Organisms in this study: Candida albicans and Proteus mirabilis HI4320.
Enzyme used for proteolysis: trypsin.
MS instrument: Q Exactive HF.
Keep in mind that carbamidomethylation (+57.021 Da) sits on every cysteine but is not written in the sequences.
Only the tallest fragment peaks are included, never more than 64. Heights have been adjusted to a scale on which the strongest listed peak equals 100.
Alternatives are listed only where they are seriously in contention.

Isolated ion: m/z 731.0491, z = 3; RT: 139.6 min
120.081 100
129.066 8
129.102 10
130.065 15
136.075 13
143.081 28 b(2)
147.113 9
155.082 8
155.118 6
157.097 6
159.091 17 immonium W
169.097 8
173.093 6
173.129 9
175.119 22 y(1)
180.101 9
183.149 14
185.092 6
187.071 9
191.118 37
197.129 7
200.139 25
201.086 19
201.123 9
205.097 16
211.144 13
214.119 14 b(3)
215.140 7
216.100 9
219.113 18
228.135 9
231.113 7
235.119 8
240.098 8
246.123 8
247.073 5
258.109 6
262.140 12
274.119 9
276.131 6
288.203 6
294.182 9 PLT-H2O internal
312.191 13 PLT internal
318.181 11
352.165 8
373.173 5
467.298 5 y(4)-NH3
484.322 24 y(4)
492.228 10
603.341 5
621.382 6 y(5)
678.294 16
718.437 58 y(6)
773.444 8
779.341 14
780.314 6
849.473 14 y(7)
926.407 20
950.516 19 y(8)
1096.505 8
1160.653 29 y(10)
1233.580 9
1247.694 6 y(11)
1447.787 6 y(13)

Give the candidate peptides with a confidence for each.
AAAEQSWSLSPLTMPHPLVR (secure, 99%)

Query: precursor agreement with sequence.
The theoretical m/z is 731.0491, which gives an error of 0.0 ppm.